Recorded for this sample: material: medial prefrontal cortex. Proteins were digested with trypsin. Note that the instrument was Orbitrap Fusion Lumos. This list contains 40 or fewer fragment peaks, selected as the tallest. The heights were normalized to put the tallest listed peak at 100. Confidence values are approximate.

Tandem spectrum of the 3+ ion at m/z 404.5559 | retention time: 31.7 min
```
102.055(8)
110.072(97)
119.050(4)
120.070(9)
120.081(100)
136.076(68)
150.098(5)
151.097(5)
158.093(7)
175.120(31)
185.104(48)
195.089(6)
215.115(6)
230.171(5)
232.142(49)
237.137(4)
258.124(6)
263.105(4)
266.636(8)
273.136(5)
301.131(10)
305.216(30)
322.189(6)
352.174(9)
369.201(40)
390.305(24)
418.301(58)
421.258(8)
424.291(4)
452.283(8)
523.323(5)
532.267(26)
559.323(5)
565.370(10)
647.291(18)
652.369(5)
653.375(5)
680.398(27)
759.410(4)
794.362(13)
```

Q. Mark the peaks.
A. 175.120 [y1 +R]; 232.142 [y2 +G]; 369.201 [y3 +H]; 185.104 [y3++]; 532.267 [y4 +Y]; 266.636 [y4++]; 647.291 [y5 +D]; 794.362 [y6 +F]; 418.301 [b1 +[+304.2071]-L]; 565.370 [b2 +F]; 680.398 [b3 +D]; 158.093 [y1-NH3]; 215.115 [y2-NH3]; 352.174 [y3-NH3]; 258.124 [y4-NH3++]; 390.305 [a1]; 195.089 [internal-HG]; 263.105 [internal-FD]; 273.136 [internal-YH-CO]; 301.131 [internal-YH]; 110.072 [Imm-H]; 120.081 [Imm-F]; 136.076 [Imm-Y]; 305.216 [cleaved tag]

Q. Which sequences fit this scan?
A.
1. [+304.2071]-LFDYHGR 99%